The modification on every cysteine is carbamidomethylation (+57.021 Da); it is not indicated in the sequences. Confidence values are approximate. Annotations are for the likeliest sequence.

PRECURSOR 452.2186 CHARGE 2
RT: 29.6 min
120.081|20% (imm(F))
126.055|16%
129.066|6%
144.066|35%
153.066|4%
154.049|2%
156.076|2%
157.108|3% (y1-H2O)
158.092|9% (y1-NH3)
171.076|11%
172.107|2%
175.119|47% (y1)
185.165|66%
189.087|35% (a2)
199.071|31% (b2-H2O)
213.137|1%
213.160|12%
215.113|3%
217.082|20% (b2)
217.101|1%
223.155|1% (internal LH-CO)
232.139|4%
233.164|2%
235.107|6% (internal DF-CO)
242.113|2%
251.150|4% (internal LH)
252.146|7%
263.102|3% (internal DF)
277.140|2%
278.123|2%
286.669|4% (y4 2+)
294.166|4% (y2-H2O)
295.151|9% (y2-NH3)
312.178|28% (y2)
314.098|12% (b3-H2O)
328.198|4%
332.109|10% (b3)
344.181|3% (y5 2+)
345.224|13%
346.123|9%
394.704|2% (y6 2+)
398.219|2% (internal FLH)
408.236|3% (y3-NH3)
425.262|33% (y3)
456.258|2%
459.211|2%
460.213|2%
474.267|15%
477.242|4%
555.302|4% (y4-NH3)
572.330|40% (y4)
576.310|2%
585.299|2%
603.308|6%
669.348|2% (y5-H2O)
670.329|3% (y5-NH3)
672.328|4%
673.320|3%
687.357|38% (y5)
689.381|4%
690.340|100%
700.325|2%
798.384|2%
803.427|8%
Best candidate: DTDFLHR (0.99)
PTMs: none
Mass error: -2.2 ppm
Matched intensity: 51%
Bonds covered: 6 of 6
Order taken from the database: none

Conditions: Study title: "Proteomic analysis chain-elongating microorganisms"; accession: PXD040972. A chain-elongating enrichment culture dominated by Clostridium kluyveri was grown in batch bioreactors with ethanol as the only substrate (or with added acetate or butyrate) to test whether the catabolic stoichiometry shifts, for example to direct ethanol-to-hexanoate conversion. Whole-cell shotgun proteomics compared biomass from the inoculum with samples taken at the start of later metabolic phases of the ethanol-only batch, each injected in technical replicate. Experimental condition: organism: Clostridium kluyveri-dominated enrichment culture; material: cell pellet; medium: mineral medium. Proteins were cut into peptides with trypsin. The instrument was Q Exactive, and the fragmentation method was HCD.